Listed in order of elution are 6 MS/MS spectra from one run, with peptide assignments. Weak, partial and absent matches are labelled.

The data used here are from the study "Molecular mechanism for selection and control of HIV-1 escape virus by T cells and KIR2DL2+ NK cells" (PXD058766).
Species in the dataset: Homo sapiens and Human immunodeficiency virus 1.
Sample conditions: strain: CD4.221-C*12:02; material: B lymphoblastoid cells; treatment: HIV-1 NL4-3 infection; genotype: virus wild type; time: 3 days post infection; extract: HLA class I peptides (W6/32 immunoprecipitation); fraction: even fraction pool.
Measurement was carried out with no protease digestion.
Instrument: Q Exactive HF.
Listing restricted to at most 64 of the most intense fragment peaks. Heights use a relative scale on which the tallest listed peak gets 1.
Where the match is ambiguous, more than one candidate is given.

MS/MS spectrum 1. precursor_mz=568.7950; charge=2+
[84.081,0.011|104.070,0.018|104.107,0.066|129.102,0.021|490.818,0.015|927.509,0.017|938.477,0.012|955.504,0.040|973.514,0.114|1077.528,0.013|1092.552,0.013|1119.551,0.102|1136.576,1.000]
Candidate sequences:
  RAIRNTNEY: possible, 60%
Fragment annotation:
| m/z | ion |
|---|---|
| 927.509 | a8 |
| 938.477 | b8-NH3 |
| 955.504 | b8 |
| 1136.576 | precursor |

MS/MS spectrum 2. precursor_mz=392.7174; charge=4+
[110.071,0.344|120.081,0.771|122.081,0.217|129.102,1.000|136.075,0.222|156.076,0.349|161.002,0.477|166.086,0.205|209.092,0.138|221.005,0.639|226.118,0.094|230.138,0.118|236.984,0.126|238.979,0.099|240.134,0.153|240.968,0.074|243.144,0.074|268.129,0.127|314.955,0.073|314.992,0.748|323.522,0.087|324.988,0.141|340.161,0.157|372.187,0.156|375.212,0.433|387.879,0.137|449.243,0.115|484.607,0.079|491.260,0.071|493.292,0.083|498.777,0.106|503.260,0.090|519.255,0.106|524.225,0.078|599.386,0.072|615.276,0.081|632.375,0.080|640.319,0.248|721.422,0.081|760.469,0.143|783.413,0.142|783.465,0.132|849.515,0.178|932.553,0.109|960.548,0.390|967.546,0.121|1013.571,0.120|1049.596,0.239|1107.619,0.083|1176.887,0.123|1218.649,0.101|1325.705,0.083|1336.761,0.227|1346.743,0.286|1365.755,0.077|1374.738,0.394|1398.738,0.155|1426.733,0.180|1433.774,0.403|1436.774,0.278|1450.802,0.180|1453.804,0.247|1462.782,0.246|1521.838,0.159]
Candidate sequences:
  NKEFAEKKFKEVA: confident, 99%
Backbone bonds with an ion: 6 of 12 | From protein: DnaJ homolog subfamily B member 2 (DNAJB2, P25686)
Fragment annotation:
| m/z | ion |
|---|---|
| 120.081 | F immonium |
| 226.118 | b2-NH3 |
| 243.144 | b2 |
| 372.187 | b3 |
| 491.260 | a4 |
| 519.255 | b4 |
| 721.422 | y6 |
| 849.515 | y7 |
| 960.548 | y8-H2O |
| 1049.596 | y9 |
| 1325.705 | y11 |
| 1436.774 | y12-NH3 |
| 1453.804 | y12 |

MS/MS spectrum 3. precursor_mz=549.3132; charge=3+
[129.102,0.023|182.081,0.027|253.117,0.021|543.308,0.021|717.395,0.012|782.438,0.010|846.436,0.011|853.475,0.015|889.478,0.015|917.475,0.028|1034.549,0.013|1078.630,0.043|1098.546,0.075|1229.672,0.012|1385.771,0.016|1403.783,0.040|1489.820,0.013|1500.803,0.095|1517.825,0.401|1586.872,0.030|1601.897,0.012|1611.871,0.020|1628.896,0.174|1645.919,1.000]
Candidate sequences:
  RTLLQARNFERNK: probable, 90%
Backbone bonds with an ion: 4 of 12 | From protein: C-C chemokine receptor type 7 (CCR7, P32248)
Fragment annotation:
| m/z | ion |
|---|---|
| 129.102 | y1-H2O |
| 543.308 | precursor-H2O^3 |
| 1034.549 | y8 |
| 1229.672 | b10 |
| 1385.771 | b11 |
| 1489.820 | y12 |
| 1645.919 | precursor |

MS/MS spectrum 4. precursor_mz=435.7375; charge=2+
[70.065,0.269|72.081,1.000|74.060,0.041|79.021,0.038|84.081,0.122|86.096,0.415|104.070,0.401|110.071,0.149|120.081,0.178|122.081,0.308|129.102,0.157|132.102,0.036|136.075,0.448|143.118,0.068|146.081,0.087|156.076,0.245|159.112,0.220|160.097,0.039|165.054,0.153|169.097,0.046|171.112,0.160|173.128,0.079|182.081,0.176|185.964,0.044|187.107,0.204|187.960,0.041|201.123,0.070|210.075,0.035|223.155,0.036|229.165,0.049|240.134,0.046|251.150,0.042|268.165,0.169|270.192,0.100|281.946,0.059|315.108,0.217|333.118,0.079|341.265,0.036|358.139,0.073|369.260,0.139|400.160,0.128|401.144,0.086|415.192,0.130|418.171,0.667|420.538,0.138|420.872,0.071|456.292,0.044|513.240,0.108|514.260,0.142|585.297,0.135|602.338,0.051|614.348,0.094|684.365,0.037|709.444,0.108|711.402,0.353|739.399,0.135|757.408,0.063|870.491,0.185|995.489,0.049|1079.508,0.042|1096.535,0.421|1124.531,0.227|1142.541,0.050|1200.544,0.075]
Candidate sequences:
  VSVAVGTTH: confident, 99%
Backbone bonds with an ion: 6 of 8 | From protein: Small conductance calcium-activated potassium channel protein 3 (KCNN3, Q9UGI6)
Fragment annotation:
| m/z | ion |
|---|---|
| 72.081 | V immonium |
| 74.060 | T immonium |
| 110.071 | H immonium |
| 156.076 | y1 |
| 159.112 | a2 |
| 169.097 | b2-H2O |
| 187.107 | b2 |
| 268.165 | b3-H2O |
| 415.192 | y4 |
| 514.260 | y5 |
| 585.297 | y6 |
| 614.348 | b7 |
| 684.365 | y7 |

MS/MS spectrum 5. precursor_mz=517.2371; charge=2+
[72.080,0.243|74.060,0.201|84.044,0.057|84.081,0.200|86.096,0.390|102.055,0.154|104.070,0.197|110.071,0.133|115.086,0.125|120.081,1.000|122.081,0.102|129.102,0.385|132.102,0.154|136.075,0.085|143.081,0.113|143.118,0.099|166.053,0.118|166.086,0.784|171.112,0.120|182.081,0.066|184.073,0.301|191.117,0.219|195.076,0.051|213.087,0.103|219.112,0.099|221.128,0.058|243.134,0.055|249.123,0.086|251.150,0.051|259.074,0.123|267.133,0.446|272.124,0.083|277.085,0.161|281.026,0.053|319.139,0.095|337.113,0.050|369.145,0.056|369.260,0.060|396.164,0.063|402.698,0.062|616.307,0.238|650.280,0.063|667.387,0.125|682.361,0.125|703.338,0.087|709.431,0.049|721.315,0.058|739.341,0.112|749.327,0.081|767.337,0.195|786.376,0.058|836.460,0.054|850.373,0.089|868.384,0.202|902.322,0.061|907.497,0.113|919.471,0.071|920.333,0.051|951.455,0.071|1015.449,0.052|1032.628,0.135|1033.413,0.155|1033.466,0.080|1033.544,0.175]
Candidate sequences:
  FAKGM[Oxidation]SETF: probable, 90%
Backbone bonds with an ion: 3 of 8 | From protein: Protein canopy homolog 3 (CNPY3, Q9BT09)
Fragment annotation:
| m/z | ion |
|---|---|
| 74.060 | T immonium |
| 84.044 | E-H2O immonium |
| 84.081 | K-NH3 immonium |
| 102.055 | E immonium |
| 120.081 | F immonium |
| 166.086 | y1 |
| 191.117 | a2 |
| 219.112 | b2 |
| 249.123 | y2-H2O |
| 267.133 | y2 |
| 703.338 | b7-CH4SO |
| 739.341 | a7 |
| 749.327 | b7-H2O |
| 767.337 | b7 |
| 850.373 | b8-H2O |
| 868.384 | b8 |
| 1033.466 | precursor |

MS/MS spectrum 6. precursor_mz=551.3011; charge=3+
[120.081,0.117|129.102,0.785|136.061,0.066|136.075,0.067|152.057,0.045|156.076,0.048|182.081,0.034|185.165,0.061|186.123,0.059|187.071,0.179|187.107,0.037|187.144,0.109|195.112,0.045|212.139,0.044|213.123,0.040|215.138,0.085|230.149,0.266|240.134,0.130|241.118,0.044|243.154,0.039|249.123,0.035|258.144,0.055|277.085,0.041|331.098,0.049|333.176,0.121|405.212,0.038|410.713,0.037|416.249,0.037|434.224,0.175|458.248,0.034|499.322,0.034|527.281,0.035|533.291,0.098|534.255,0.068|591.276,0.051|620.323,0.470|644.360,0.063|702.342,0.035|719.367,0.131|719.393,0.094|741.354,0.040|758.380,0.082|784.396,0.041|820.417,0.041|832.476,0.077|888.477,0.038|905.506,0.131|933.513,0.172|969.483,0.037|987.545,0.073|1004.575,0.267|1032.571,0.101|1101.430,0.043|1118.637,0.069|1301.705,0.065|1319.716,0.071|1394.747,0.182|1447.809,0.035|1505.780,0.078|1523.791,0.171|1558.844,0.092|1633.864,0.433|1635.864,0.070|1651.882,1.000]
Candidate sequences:
  KEFEGKTLVSVTKEG: confident, 99%
Backbone bonds with an ion: 13 of 14 | From protein: Heat shock protein HSP 90-alpha (HSP90AA1, P07900)
Fragment annotation:
| m/z | ion |
|---|---|
| 120.081 | F immonium |
| 186.123 | internal GK |
| 187.071 | y2-H2O |
| 187.107 | internal VS |
| 187.144 | internal TL-CO |
| 215.138 | internal TL |
| 230.149 | a2 |
| 240.134 | b2-H2O |
| 241.118 | b2-NH3 |
| 258.144 | b2 |
| 333.176 | y3 |
| 405.212 | b3 |
| 410.713 | b7^2 |
| 416.249 | internal SVTK |
| 434.224 | y4 |
| 458.248 | b8-H2O^2 |
| 533.291 | y5 |
| 534.255 | b4 |
| 591.276 | b5 |
| 620.323 | y6 |
| 702.342 | b6-NH3 |
| 719.367 | b6 |
| 719.393 | y7 |
| 820.417 | b7 |
| 832.476 | y8 |
| 1004.575 | a9 |
| 1032.571 | b9 |
| 1118.637 | y11 |
| 1301.705 | b12-H2O |
| 1319.716 | b12 |
| 1394.747 | y13 |
| 1447.809 | b13 |
| 1505.780 | y14-H2O |
| 1523.791 | y14 |
| 1558.844 | b14-H2O |
| 1651.882 | precursor |